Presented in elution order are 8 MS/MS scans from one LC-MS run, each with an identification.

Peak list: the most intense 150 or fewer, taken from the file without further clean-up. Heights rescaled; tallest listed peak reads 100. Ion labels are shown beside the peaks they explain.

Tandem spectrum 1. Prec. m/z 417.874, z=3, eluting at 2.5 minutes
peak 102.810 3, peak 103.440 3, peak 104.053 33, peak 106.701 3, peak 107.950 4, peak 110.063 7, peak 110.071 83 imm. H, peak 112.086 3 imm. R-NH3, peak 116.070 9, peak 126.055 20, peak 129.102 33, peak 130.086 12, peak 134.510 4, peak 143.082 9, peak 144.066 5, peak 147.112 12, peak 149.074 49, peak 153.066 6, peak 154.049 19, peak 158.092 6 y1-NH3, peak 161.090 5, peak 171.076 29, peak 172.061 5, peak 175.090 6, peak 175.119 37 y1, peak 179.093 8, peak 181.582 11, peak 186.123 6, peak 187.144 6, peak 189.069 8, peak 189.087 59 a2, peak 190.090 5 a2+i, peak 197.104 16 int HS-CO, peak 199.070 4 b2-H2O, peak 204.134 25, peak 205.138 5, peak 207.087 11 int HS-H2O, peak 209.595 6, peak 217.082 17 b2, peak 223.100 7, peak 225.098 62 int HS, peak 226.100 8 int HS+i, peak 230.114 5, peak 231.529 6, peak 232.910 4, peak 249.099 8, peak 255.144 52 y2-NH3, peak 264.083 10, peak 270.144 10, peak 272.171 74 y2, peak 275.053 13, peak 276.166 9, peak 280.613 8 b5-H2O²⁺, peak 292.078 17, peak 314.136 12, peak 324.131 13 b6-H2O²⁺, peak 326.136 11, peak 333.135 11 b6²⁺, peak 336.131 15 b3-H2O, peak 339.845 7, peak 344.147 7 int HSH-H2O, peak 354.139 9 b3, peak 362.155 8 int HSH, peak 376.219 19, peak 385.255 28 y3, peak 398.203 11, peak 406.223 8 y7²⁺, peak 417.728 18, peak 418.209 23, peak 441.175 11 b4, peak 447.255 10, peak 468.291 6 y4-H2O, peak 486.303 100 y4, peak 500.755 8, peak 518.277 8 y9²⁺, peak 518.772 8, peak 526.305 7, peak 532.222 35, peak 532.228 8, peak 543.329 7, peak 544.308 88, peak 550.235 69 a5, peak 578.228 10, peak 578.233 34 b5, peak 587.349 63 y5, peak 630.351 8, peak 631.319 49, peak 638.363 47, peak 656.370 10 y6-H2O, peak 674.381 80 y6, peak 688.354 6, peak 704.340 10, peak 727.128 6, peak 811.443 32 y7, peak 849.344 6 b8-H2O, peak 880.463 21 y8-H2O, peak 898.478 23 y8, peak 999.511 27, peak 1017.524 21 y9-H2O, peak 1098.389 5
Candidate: SEHSHSTTLPR
ID confidence: 0.99
Elemental formula: C51H82N18O19; Calculated monoisotopic mass: 1250.6004 Da; Order not shown by the fragments: S1-E2

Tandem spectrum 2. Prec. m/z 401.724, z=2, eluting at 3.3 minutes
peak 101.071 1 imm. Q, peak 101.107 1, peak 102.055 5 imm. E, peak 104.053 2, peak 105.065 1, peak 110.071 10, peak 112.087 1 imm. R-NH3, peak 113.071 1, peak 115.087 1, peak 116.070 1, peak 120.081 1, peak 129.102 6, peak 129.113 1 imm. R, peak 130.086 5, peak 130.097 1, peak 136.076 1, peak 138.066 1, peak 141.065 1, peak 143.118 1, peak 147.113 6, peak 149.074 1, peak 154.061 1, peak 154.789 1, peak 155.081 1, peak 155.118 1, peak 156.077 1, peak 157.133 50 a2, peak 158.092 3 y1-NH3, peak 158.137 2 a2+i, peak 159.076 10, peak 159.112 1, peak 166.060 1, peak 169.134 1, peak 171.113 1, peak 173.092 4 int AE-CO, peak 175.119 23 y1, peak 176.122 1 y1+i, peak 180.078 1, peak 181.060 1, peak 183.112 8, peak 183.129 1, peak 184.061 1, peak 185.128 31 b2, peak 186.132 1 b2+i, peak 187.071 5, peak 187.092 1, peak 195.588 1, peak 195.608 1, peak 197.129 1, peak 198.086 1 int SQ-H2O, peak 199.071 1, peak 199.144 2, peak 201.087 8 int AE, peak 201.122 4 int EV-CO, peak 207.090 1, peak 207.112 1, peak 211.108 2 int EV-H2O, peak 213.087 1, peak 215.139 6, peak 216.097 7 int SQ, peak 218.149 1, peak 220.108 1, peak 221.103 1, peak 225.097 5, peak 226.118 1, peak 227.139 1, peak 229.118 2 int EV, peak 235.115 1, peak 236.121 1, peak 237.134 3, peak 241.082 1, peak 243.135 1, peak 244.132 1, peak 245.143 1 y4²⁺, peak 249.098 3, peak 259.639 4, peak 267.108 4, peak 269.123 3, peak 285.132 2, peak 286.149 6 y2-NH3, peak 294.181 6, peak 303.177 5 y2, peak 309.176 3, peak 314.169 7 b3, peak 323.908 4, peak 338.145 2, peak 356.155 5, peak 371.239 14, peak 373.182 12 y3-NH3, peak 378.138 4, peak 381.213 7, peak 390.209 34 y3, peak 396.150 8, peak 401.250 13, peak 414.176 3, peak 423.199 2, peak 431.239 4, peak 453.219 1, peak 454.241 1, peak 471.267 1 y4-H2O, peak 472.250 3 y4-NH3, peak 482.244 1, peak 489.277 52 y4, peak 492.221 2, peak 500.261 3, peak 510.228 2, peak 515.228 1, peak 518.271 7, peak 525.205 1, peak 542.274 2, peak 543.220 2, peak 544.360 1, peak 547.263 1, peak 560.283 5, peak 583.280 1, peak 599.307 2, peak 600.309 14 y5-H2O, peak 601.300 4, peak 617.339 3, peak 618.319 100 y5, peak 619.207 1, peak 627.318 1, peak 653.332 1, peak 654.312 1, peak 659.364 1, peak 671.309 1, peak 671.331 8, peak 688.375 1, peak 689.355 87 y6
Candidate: LAEVSQR
ID confidence: 0.99
Elemental formula: C33H59N11O12; Calculated monoisotopic mass: 801.4345 Da; Order not shown by the fragments: none

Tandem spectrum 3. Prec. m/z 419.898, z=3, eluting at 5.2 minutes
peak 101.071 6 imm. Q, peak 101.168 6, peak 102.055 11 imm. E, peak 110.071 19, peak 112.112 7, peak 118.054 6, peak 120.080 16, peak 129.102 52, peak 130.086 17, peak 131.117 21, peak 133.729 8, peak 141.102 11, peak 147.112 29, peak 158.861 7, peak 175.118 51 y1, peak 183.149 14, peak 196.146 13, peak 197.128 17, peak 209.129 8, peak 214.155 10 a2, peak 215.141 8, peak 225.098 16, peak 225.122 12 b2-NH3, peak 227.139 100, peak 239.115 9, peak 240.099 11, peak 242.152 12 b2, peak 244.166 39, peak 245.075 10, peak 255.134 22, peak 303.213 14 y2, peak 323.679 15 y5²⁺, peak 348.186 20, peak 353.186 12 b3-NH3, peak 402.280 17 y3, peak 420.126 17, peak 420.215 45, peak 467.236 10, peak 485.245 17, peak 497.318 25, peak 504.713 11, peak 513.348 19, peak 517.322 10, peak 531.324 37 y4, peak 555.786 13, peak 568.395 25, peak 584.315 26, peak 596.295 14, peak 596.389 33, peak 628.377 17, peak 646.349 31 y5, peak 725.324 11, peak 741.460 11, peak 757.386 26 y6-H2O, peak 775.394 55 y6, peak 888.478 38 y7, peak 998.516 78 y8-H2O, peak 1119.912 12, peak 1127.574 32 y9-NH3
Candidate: IQQLEDEVKR
ID confidence: 0.99
Elemental formula: C53H92N16O19; Calculated monoisotopic mass: 1256.6725 Da; Order not shown by the fragments: I1-Q2

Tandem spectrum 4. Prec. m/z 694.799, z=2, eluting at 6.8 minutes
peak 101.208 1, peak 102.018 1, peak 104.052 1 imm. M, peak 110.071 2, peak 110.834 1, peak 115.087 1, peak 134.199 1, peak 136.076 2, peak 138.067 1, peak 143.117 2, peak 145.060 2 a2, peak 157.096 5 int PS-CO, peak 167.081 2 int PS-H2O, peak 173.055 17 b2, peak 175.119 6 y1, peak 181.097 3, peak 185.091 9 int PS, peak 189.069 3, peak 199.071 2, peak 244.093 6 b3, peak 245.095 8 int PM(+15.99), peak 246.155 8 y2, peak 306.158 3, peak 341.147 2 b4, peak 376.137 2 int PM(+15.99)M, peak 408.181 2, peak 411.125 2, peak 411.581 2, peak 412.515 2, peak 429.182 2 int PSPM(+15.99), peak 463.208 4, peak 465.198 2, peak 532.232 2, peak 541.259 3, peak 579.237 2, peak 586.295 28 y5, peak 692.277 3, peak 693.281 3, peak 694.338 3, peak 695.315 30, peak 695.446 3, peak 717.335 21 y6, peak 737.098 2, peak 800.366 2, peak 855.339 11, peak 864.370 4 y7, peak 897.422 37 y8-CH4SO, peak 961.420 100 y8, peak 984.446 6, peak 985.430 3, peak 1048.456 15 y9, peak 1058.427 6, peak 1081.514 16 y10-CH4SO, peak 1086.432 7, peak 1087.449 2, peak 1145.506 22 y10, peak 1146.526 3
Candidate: DGAPSPM(+15.99)MPNEAR
ID confidence: 0.95
Elemental formula: C55H89N17O21S2; Calculated monoisotopic mass: 1387.5860 Da; Order not shown by the fragments: D1-G2, P9-E11

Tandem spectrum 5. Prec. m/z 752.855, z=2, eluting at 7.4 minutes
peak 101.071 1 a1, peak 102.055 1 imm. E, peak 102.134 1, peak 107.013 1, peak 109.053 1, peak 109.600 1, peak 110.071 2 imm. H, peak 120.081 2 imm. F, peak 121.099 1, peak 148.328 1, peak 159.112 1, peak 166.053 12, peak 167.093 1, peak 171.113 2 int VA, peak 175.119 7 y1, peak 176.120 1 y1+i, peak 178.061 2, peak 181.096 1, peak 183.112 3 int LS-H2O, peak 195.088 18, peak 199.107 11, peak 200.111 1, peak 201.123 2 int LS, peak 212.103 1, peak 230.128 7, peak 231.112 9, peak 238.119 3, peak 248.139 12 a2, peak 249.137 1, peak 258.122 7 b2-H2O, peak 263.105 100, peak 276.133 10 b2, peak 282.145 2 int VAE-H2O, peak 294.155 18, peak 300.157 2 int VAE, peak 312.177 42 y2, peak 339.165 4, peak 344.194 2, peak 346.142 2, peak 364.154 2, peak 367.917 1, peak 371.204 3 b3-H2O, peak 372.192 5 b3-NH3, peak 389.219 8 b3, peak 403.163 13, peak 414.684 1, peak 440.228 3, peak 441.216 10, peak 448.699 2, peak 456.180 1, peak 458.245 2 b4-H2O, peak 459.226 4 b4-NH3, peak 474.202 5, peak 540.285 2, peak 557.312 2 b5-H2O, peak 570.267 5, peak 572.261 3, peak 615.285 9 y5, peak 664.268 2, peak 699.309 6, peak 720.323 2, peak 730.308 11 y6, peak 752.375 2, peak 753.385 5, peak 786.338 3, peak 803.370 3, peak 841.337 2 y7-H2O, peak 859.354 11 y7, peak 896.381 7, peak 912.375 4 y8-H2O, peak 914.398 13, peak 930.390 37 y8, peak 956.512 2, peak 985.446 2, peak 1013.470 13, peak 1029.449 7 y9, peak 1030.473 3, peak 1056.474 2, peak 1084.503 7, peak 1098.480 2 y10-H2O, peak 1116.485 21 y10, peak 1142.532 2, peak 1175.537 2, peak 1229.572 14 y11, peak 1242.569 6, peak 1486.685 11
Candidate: QFLSVAEDTSDHR
ID confidence: 0.99
Elemental formula: C63H97N19O24; Calculated monoisotopic mass: 1503.6954 Da; Order not shown by the fragments: Q1-F2, T9-D11

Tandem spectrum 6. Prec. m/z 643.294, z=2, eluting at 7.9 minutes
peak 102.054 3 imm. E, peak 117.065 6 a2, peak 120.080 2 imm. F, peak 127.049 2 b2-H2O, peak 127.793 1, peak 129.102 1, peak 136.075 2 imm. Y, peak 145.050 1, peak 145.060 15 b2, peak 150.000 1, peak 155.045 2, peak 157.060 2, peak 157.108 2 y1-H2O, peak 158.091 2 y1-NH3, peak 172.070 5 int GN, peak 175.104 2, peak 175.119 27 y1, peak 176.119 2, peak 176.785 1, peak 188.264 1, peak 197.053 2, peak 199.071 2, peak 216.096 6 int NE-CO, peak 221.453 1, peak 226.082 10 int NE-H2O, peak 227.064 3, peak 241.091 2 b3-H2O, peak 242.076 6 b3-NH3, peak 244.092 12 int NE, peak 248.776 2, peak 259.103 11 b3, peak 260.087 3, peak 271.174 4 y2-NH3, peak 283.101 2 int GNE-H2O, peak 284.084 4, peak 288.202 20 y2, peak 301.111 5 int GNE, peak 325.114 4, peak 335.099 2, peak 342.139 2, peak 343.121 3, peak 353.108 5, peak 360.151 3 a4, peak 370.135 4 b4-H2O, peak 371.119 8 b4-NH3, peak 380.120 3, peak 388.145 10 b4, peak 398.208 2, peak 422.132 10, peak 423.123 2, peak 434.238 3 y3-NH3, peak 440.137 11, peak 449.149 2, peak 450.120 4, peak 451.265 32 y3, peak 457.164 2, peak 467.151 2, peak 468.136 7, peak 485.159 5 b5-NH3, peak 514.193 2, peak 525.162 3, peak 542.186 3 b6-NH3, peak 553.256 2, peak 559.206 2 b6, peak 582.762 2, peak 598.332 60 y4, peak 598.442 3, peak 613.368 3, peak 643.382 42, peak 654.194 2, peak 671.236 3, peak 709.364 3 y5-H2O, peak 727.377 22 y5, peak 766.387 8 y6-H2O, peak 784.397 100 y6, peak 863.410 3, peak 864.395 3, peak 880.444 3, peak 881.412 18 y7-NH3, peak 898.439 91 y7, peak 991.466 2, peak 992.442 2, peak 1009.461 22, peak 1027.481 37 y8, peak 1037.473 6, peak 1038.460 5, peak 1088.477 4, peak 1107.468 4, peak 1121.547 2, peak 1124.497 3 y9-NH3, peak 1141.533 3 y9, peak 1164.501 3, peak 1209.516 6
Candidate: SGNENGEFYLR
ID confidence: 0.99
Elemental formula: C55H80N16O20; Calculated monoisotopic mass: 1284.5735 Da; Order not shown by the fragments: S1-G2

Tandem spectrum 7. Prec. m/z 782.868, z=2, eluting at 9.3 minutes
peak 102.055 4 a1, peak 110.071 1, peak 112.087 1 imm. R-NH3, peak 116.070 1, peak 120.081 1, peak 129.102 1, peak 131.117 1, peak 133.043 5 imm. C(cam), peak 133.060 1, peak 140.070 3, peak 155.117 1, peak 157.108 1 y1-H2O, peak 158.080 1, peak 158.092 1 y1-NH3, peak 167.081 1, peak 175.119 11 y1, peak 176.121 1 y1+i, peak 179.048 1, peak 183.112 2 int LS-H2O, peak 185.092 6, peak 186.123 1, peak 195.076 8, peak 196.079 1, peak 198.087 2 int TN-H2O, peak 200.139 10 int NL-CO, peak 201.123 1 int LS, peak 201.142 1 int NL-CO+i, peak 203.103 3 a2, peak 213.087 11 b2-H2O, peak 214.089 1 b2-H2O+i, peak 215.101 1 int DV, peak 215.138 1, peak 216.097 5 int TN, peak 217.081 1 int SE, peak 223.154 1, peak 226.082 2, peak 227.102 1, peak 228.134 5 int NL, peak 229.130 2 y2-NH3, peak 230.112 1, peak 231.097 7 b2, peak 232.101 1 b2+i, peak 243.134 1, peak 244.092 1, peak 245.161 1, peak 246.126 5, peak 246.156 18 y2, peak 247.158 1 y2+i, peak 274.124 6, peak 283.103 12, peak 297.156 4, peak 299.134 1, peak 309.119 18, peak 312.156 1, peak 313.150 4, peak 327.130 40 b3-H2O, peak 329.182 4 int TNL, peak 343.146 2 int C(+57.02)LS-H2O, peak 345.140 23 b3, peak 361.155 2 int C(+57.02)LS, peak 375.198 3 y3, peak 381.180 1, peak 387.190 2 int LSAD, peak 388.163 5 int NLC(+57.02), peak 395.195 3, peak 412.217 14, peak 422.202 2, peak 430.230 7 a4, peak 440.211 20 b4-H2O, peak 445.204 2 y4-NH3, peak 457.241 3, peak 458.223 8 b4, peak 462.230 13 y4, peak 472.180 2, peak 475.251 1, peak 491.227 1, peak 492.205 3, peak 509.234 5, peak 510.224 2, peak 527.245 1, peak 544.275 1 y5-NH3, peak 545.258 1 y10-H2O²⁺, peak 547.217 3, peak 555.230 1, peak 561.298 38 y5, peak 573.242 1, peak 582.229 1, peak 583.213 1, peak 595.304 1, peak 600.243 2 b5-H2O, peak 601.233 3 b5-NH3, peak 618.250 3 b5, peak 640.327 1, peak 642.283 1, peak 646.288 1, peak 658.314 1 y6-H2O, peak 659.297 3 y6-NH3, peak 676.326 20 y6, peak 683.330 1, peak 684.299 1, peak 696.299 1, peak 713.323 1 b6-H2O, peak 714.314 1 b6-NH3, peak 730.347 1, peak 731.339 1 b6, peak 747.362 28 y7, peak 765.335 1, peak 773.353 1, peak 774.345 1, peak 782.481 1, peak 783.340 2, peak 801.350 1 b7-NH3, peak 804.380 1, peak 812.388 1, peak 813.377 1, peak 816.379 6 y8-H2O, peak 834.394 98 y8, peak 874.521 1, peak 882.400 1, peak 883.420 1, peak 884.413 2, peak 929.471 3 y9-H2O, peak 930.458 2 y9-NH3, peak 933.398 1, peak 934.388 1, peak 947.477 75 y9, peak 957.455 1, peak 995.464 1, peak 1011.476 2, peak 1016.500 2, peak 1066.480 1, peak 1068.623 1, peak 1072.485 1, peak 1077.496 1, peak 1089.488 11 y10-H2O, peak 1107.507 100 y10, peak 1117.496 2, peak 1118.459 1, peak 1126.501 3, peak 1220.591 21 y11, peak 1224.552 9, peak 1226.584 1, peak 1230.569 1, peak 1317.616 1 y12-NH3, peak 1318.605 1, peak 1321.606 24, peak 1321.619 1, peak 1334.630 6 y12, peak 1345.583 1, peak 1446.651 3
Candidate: ETNLC(+57.02)LSADVSEAR
ID confidence: 0.99
Elemental formula: C62H105N19O26S; Calculated monoisotopic mass: 1563.7199 Da; Order not shown by the fragments: E1-T2

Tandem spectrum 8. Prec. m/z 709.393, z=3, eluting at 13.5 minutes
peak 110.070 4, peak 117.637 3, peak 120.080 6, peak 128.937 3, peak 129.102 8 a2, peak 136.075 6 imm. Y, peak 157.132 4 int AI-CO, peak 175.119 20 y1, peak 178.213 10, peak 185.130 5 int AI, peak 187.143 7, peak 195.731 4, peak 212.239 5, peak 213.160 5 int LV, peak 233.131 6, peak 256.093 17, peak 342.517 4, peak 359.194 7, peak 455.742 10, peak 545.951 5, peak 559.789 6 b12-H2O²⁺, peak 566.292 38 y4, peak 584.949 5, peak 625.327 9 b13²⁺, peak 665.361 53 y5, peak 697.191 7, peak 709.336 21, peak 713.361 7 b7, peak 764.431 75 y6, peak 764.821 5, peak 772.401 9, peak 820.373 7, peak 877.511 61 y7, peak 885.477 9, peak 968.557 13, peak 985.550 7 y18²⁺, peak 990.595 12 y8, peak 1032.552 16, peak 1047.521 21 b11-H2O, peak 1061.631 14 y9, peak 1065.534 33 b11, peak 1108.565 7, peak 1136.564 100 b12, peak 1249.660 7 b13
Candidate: GVSSRPEPPSAAILVVYLDR
ID confidence: 0.90
Elemental formula: C95H156N26O29; Calculated monoisotopic mass: 2125.1532 Da; Order not shown by the fragments: G1-V2, S3-E7, P8-A11, Y17-D19

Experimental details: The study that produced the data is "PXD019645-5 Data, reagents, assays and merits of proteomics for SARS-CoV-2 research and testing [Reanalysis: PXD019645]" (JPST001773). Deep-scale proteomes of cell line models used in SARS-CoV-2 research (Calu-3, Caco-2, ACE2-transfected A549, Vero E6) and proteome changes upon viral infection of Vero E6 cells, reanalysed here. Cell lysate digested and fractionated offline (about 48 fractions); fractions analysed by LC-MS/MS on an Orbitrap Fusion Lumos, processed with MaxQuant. Protease used: trypsin. The experiment used Orbitrap Fusion Lumos as its mass spectrometer.